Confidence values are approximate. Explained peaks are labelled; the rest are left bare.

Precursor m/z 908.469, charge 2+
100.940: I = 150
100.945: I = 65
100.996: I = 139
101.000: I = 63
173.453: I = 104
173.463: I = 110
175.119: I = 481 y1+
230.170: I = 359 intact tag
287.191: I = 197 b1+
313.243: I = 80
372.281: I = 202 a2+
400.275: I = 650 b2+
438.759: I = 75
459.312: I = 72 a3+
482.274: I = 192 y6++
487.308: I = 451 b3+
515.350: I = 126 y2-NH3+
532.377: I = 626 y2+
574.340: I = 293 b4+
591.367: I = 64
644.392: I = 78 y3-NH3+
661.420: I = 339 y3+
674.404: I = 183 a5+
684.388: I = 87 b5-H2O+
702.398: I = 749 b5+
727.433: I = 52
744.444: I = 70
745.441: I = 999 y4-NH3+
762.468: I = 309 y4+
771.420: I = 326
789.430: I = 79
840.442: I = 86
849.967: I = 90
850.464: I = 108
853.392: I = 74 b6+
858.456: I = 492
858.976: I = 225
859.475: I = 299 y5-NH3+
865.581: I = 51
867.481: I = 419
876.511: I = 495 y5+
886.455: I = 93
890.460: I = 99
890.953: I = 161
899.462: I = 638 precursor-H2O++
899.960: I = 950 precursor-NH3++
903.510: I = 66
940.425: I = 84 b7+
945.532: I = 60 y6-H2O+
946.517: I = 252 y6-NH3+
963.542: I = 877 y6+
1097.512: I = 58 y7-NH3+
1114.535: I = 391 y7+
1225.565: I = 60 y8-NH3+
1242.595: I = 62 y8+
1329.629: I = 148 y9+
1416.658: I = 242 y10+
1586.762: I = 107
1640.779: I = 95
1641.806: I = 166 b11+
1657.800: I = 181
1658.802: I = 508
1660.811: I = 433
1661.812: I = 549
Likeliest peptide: [TMT6plex]-GLSSQC[Trioxidation]SNTEK[TMT6plex]R
Certainty: 90%
Mods: a TMT 6/10/11-plex tag on the N-terminus, trioxidation on C6 and a TMT 6/10/11-plex tag on K11; Formula: C66[13C]8H128N20[15N]2O28S; Backbone bonds with an ion: 11 of 11; From protein: Semenogelin-2 (SEMG2, Q02383); Location: 154-165; Precursor neutral mass: 1814.923 Da

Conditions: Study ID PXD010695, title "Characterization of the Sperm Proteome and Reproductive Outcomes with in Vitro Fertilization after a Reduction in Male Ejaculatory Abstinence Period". Origin (species): Homo sapiens. The proteins had been digested by trypsin. Setup: Orbitrap Fusion, HCD.